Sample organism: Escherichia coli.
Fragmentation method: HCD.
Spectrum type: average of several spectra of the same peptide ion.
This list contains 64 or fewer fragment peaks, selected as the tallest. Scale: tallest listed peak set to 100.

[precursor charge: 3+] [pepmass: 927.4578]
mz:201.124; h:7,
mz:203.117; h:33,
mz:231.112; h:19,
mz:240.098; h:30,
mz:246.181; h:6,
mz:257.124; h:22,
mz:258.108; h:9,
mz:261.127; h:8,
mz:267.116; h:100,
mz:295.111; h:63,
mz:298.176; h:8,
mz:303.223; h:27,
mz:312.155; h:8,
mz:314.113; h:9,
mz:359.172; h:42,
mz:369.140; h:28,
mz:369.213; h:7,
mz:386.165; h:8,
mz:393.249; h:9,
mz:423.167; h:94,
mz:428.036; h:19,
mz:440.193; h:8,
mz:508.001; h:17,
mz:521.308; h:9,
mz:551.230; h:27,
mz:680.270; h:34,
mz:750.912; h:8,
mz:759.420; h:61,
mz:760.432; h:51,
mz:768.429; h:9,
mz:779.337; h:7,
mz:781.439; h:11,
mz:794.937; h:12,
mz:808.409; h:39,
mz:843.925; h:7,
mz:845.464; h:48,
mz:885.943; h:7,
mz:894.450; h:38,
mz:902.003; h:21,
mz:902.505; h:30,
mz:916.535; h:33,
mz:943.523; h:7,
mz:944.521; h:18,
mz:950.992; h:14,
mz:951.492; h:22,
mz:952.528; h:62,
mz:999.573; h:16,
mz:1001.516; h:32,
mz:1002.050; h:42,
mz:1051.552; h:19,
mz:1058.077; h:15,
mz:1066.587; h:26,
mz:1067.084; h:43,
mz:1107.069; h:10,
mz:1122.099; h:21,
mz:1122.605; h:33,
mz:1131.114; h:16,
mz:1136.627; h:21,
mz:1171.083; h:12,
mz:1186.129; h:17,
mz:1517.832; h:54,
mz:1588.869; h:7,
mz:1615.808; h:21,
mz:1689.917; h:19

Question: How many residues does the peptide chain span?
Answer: 24 residues in total.

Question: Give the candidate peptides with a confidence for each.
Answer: M[Oxidation]FQQEVTITAPNGLH[Phospho]TRPAAQFVK
Match confidence: 99%
Close rivals: none found

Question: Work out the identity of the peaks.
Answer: 231.11 = b2-CH4SO; 246.18 = y2; 267.12 = a2; 295.11 = b2; 359.17 = b3-CH4SO; 386.17 = internal-QQE; 393.25 = y3; 423.17 = b3; 521.31 = y4; 551.23 = b4; 680.27 = b5; 760.43 = y7; 779.34 = b6; 808.41 = y14²⁺; 843.93 = y15²⁺; 885.94 = y16-NH3²⁺; 894.45 = y16²⁺; 916.54 = y8; 950.99 = y17²⁺; 951.49 = y17²⁺ iso1; 999.57 = y9-H2O; 1001.52 = y18²⁺; 1171.08 = y21-NH3²⁺; 1615.81 = y14

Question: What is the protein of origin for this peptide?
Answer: Phosphocarrier protein HPr (ptsH, P0AA04), residues 1 to 24.

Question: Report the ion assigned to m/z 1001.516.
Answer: mz=1001.516; ion=y18²⁺; description=the last 18 residues (TITAPNGLHTRPAAQFVK), charge 2+

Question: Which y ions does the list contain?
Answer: y2, y3, y4, y7, y8, y14, y15, y16, y17 and y18.

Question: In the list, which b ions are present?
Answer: b2, b3, b4, b5 and b6.